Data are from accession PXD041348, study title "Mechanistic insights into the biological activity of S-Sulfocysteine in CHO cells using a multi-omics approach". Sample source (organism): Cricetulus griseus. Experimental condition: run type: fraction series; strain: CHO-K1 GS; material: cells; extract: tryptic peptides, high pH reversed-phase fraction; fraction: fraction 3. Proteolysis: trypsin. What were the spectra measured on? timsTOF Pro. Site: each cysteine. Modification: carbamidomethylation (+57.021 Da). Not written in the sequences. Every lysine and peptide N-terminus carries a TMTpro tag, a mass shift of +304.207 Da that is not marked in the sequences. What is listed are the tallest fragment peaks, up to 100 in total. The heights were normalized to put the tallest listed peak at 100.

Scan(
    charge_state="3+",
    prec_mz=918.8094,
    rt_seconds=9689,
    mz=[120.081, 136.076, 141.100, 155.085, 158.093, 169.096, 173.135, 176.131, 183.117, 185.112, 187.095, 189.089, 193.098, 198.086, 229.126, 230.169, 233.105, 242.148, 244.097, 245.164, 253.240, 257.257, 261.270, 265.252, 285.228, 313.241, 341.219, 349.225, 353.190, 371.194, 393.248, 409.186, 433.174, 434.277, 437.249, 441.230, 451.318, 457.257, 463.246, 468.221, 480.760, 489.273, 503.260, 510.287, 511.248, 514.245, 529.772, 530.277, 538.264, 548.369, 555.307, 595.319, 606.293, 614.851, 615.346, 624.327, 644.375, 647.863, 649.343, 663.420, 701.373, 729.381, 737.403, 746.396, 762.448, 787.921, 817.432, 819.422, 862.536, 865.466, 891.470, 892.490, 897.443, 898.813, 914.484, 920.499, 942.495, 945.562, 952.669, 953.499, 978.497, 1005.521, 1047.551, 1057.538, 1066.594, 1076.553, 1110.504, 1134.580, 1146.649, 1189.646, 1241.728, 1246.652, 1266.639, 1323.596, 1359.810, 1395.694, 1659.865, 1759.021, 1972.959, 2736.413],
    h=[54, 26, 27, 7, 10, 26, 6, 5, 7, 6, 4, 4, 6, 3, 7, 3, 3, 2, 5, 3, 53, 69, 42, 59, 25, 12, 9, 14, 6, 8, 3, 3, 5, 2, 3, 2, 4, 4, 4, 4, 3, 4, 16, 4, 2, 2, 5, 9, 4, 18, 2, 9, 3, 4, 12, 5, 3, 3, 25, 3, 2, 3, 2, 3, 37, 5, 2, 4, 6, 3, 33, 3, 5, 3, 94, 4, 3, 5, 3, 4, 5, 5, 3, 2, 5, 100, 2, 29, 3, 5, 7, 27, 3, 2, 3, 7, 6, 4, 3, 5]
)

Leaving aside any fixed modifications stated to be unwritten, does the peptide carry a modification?
Negative.

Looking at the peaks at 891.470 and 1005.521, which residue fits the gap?
Peak-to-peak difference 114.051; matches asparagine (N), residue mass 114.043.

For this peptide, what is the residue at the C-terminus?
R, arginine.

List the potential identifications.
QSELENALGIGGFGYPAMAAINAR, very high

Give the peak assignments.
1076.553 b7
914.484 y9
120.081 imm(F)
891.470 b5
1134.580 y11
1246.652 b9
136.076 imm(Y)
649.343 b3
615.346 y6
158.093 y1-NH3
341.219 internal-LGIG
229.126 y2-NH3
1395.694 y14
1659.865 b14-H2O
1189.646 b8
1005.521 b6
729.381 y7-NH3
746.396 y7
817.432 y8
242.148 internal-ALG

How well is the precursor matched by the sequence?
m/z calculated: 918.8117. Resulting error: -2.5 ppm.

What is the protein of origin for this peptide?
Protein disulfide-isomerase A6 (Pdia6, A0A8C2MCQ6), residues 347 to 370.

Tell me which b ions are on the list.
b3, b5, b6, b7, b8 and b9.